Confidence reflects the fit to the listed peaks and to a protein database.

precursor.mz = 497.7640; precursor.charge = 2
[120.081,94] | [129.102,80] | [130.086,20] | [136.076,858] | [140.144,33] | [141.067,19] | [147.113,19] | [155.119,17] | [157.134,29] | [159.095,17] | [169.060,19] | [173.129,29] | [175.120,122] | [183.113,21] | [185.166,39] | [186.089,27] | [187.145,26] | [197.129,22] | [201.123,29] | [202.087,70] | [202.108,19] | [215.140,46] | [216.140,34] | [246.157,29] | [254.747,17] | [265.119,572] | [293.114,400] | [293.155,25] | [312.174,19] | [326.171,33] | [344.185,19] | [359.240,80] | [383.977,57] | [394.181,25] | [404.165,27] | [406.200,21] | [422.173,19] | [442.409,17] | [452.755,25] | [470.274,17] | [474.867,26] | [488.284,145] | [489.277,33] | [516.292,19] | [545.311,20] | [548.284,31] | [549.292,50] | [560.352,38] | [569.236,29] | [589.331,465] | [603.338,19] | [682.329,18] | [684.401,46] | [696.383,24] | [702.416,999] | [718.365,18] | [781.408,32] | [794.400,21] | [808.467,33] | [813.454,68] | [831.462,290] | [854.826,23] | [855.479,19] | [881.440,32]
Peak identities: y1 (175.120); y2 (246.157); y3 (359.240); y4 (488.284); y5 (589.331); y6 (702.416); y7 (831.462); b2 (293.114); b3 (406.200); y4-H2O (470.274); y6-H2O (684.401); y7-H2O (813.454); a2 (265.119); int. LT-CO (187.145); int. LT-H2O (197.129); int. LT (215.140); int. ELT-H2O (326.171); int. ELT (344.185); imm. Y (136.076)
Putative IDs:
* YELTELAR | firm, 99%
Calculated monoisotopic mass: 993.5131 Da
Precursor error: +0.3 ppm
Share of listed intensity explained: 76%
Bonds covered: 7 of 7
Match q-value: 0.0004
Neutral mass: 993.513 Da
Order taken from the database: none

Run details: For digestion, trypsin was used. Fragmentation was carried out by HCD, with LTQ Orbitrap Elite as the instrument.